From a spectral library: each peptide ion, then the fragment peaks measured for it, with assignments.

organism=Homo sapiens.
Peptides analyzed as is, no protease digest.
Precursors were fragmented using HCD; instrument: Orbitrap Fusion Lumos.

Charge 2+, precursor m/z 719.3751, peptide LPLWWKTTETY
110.071:26
120.081:100
129.102:65
136.076:40 = Imm-Y
152.056:12
159.113:25
166.086:56
178.211:18
178.221:29
182.081:36 = y1
183.149:68 = a2
187.108:19
197.128:12
199.180:23
211.144:72 = b2
227.175:16
231.098:18
254.150:14
265.154:20
283.128:38 = y2
294.181:18
303.171:13
312.192:41
324.228:36 = b3
346.175:15
364.151:15
381.250:15
397.225:19 = PLW internal
397.285:18
407.266:16
412.225:32
425.276:70
441.233:22
468.769:19
473.171:12
475.216:31
479.178:17
487.272:12
510.367:26
533.225:39
538.362:47
560.309:13
588.300:21
620.381:13
632.297:18
646.317:13
654.328:18
662.831:18 = y10++
665.935:14
691.452:14
703.356:18
739.629:16
742.363:24 = y6
928.440:40 = y7
934.442:17
1013.524:15
1031.817:13
1056.532:20
1077.870:14
1078.202:18
1079.561:16
1114.525:62 = y8
1227.605:29 = y9
1228.606:30 = y9 13C
Confidence: almost certain, 99%

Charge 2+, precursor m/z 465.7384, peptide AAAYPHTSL
110.071:6 = Imm-H
115.087:57 = a2
120.081:8
127.086:3
129.102:7
132.102:3 = y1
136.076:42 = Imm-Y
141.102:3
143.082:56 = b2
155.081:4
165.055:9
166.061:4
169.097:11
181.061:5
182.081:17
189.087:3 = TS internal
198.087:2
205.082:3
207.113:21 = AY-CO internal
207.124:5 = PH-CO internal
213.123:4
214.119:21 = b3
215.115:3
216.098:16
229.118:4
233.165:14
235.108:4 = AY internal
235.119:54 = PH internal
239.114:6 = HT internal
247.108:4
261.124:4 = YP internal
261.160:9
263.642:12
293.113:8
312.169:5
336.168:11 = PHT internal
349.187:5
359.183:3 = y6++
364.125:5
398.182:4 = YPH internal
405.189:5
423.198:7 = PHTS internal
429.225:5
437.212:4
439.230:11 = y4-H2O
457.240:26 = y4
469.219:7 = AYPH internal
499.193:3
516.221:4
518.271:2
534.230:3
536.283:34 = y5-H2O
542.274:2
552.256:2
554.293:100 = y5
570.268:8
639.288:3
657.299:4
699.343:4 = y6-H2O
717.356:19 = y6
770.383:9 = y7-H2O
775.377:3
788.394:30 = y7
859.430:8 = y8
Confidence: almost certain, 99%